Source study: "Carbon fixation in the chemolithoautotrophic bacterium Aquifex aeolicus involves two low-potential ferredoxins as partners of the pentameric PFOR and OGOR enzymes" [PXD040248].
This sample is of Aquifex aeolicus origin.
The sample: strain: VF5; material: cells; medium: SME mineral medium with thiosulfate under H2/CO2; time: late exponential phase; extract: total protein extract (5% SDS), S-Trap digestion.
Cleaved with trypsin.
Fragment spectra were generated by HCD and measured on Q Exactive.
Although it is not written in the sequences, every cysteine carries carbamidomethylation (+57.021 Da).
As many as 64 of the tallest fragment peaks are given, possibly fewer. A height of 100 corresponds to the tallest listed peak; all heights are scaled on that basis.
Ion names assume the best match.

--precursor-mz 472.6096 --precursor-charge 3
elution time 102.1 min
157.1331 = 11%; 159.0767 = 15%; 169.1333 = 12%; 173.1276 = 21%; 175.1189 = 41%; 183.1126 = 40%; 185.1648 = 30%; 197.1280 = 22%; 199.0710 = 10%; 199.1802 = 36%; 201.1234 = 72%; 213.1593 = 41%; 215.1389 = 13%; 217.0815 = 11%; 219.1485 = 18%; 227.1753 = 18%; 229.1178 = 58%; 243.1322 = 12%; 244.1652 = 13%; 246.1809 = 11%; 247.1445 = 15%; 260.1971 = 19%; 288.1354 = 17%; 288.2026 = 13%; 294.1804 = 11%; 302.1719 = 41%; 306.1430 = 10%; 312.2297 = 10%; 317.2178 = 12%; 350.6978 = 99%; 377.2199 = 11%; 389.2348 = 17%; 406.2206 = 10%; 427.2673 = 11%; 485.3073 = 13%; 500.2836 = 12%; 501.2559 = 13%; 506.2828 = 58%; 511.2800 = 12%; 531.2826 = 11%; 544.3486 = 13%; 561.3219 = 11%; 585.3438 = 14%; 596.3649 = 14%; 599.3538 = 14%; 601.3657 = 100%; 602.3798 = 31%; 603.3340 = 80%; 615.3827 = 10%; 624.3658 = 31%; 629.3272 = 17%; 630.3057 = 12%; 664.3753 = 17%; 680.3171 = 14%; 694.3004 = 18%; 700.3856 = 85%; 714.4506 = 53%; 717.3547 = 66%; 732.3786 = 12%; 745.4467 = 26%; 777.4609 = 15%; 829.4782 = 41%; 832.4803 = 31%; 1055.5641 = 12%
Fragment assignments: 159.0767: b(2) | 175.1189: y(1) | 288.1354: b(3)-H2O | 294.1804: VPP internal | 302.1719: y(5)^2 | 306.1430: b(3) | 312.2297: VLV internal | 350.6978: y(6)^2 | 500.2836: b(5)-H2O | 506.2828: y(4) | 599.3538: b(6)-H2O | 603.3340: y(5) | 700.3856: y(6)
Candidates, best first:
- GTFVLVVPPPPHR	99%
Modifications: none
Theoretical neutral mass: 1414.8085 Da
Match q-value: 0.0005
Protein: Flavocytochrome C sulfide dehydrogenase (dhsU, O66598)
Residues: 191-203